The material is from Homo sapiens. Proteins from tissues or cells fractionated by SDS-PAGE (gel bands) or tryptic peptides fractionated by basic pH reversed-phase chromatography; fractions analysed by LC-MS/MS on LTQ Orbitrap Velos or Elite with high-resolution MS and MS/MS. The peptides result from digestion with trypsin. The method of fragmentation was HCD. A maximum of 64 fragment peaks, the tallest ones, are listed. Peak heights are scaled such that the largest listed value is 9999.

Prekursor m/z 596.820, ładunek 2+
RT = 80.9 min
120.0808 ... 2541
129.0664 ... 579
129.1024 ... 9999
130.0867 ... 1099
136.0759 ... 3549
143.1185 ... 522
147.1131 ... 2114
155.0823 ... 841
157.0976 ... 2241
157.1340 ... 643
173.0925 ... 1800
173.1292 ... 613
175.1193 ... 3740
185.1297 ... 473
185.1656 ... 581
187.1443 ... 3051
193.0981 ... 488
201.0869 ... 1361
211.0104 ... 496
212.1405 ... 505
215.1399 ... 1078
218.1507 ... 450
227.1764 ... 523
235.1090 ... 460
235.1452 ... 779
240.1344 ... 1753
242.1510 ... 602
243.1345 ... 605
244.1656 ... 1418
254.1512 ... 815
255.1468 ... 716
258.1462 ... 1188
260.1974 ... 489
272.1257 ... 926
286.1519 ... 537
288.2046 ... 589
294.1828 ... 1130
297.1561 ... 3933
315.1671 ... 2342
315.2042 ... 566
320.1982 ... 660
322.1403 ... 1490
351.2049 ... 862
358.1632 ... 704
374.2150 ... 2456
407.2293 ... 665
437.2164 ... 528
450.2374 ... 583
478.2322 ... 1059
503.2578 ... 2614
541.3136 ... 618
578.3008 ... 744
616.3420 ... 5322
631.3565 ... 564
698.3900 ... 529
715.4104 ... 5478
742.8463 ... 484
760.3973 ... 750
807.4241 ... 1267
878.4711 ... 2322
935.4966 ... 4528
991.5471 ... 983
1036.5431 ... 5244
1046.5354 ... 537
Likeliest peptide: [+43.0058]-ITGYVIEAQR (0.99)
Theoretical neutral mass: 1191.6248 Da
Share of listed intensity explained: 66%
Cleavages seen: 8 of 9
Protein: Titin (TTN, Q8WZ42)
Residues: 21923-21932
Taxon: Homo sapiens
Annotated peaks: 175.1193 -> y1; 374.2150 -> y3; 503.2578 -> y4; 616.3420 -> y5; 715.4104 -> y6; 878.4711 -> y7; 935.4966 -> y8; 1036.5431 -> y9; 157.0976 -> b1; 258.1462 -> b2; 315.1671 -> b3; 478.2322 -> b4; 286.1519 -> y2-NH3; 698.3900 -> y6-NH3; 240.1344 -> b2-H2O; 297.1561 -> b3-H2O; 129.1024 -> a1; 450.2374 -> a4; 173.0925 -> EA-CO internal; 201.0869 -> EA internal; 215.1399 -> IE-CO internal; 243.1345 -> IE internal; 322.1403 -> TGY internal; 136.0759 -> immonium Y